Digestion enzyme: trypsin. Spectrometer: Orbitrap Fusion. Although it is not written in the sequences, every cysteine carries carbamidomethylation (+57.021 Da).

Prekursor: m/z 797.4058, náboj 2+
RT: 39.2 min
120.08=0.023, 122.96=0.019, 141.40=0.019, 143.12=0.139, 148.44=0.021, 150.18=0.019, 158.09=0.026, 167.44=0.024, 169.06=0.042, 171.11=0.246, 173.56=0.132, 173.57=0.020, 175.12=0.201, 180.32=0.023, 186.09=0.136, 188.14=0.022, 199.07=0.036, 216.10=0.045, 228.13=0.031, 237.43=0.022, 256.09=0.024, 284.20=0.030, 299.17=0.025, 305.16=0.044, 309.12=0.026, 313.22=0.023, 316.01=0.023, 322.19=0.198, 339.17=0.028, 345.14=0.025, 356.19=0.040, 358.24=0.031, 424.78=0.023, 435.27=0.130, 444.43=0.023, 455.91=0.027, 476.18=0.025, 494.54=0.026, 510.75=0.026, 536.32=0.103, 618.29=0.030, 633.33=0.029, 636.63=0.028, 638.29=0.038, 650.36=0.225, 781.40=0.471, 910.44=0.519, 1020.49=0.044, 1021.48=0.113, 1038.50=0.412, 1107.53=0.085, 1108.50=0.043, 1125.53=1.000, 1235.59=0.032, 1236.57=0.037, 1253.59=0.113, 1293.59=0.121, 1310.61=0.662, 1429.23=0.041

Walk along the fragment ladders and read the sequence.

Taking the precursor at m/z 797.4058 with its charge of 2+, we get a neutral mass of 1592.797 Da.

Stepping through the y ions from the C-terminus, beginning from water plus a proton (19.018):
y1 175.12: +156.10 = R
y2 322.19: +147.07 = F
y3 435.27: +113.08 = L/I
y4 536.32: +101.05 = T
y5 650.36: +114.04 = N
y6 781.40: +131.04 = M
y7 910.44: +129.04 = E
y8 1038.50: +128.06 = Q
y9 1125.53: +87.03 = S
y10 1253.59: +128.06 = Q
y11 1310.61: +57.02 = G
Delta mass, final y ion to intact peptide (MH+): 283.19 = a gap, not read here

The b series is read from the N-terminus and starts from a proton (1.007):
b2 171.11: +170.10 = maybe A + V, or G + L/I; order not shown
b3 284.20: +113.09 = L/I

Result: <170.10>LGQSQEMNTLFR, incomplete where a mass is shown. Mass does not tell L from I, so L stands for either.

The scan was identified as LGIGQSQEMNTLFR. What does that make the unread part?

- LG: calculated 170.106, observed 170.10
The peptide's calculated mass is 1592.798 Da.

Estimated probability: 0.99
Peaks accounted for: 120.08 = imm F; 143.12 = a2; 158.09 = y1-NH3; 171.11 = b2; 175.12 = y1; 186.09 = int GQ; 216.10 = int QS; 228.13 = int GIG; 284.20 = b3; 299.17 = int IGQ; 305.16 = y2-NH3; 322.19 = y2; 345.14 = int SQE; 356.19 = int GIGQ; 435.27 = y3; 476.18 = int SQEM; 510.75 = y8-H2O 2+; 536.32 = y4; 618.29 = y10-H2O 2+; 633.33 = y5-NH3; 650.36 = y5; 781.40 = y6; 910.44 = y7; 1020.49 = y8-H2O; 1021.48 = y8-NH3; 1038.50 = y8; 1107.53 = y9-H2O; 1108.50 = y9-NH3; 1125.53 = y9; 1235.59 = y10-H2O; 1236.57 = y10-NH3; 1253.59 = y10; 1293.59 = y11-NH3; 1310.61 = y11